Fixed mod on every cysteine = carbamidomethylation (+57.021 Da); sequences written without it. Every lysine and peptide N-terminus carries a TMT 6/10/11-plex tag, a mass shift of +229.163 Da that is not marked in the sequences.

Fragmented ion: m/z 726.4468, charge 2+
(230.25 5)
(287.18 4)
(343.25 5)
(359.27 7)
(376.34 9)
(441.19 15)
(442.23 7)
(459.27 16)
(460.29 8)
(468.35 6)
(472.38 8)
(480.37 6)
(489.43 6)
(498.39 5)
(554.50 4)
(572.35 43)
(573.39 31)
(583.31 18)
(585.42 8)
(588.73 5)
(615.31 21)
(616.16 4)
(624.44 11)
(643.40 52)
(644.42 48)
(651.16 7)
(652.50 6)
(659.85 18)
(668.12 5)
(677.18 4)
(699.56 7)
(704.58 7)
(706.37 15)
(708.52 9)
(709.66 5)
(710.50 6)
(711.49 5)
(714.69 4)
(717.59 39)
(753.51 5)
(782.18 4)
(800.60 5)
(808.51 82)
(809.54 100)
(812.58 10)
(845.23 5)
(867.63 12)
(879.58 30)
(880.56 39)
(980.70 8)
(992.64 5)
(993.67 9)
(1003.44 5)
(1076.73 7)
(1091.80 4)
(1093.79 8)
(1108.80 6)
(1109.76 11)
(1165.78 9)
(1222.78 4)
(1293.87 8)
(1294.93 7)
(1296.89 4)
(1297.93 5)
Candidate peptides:
#1 ELINTYLK: 0.90
Molecular formula: C62[13C]8H116N12[15N]2O18
Intensity explained: 13%
Bonds covered: 7 of 7
Organism: Homo sapiens
Measured neutral mass: 1450.879 Da
Order taken from the database: none
Matched peaks:
376.34 y1
489.43 y2
585.42 b3
652.50 y3
699.56 b4
717.59 parent-H2O 2+
753.51 y4
800.60 b5
867.63 y5
980.70 y6
1093.79 y7

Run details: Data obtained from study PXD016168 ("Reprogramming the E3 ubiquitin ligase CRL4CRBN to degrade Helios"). Sample: Homo sapiens. The sample: run type: fraction series; strain: Jurkat; material: cells; health: T-cell acute lymphoblastic leukemia cell line; time: 4 hours; tmt channels: vehicle (DMSO) x3, ALV1 1 µM, ALV2 1 µM; fraction: 18. Proteins were proteolysed with trypsin. Instrument used: Orbitrap Fusion Lumos. Fragmentation used: CID. Fragments were measured at unit resolution, so match them within 0.5 m/z.